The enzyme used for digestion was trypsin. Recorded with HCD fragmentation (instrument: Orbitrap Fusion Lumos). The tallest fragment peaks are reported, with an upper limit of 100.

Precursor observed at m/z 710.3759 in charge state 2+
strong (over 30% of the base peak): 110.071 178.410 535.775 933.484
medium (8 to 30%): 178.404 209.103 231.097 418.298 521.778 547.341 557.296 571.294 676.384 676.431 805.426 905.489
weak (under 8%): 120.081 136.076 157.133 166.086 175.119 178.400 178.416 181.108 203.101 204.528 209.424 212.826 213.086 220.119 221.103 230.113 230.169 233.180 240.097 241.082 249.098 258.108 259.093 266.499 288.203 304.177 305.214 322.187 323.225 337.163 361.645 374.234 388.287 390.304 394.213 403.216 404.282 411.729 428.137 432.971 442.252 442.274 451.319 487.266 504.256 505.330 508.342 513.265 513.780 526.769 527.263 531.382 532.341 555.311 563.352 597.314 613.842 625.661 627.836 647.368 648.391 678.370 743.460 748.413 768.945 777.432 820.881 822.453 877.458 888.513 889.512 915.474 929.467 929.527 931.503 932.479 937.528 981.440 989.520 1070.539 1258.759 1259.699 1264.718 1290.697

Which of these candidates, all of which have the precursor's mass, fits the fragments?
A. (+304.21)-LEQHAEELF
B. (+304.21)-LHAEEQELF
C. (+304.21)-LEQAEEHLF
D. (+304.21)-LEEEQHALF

Pick D, (+304.21)-LEEEQHALF. b and y ions that find a matching peak: 6 for A, 4 for B, 5 for C and 11 for D.

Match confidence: very strong, 99%
Assignments: 110.071 [immonium H]; 120.081 [immonium F]; 166.086 [y1]; 181.108 [internal-HA-CO]; 209.103 [internal-HA]; 230.113 [internal-EQ-CO]; 231.097 [internal-EE-CO]; 240.097 [internal-EQ-H2O]; 241.082 [internal-EE-H2O]; 258.108 [internal-EQ]; 259.093 [internal-EE]; 305.214 [cleaved tag]; 322.187 [internal-HAL]; 337.163 [internal-QHA]; 390.304 [a1]; 418.298 [b1]; 487.266 [y4]; 526.769 [b6-H2O++]; 527.263 [b6-NH3++]; 535.775 [b6++]; 547.341 [b2]; 571.294 [b7++]; 627.836 [b8++]; 648.391 [a3]; 676.384 [b3]; 777.432 [a4]; 805.426 [b4]; 905.489 [a5]; 915.474 [b5-H2O]; 933.484 [b5]; 1070.539 [b6]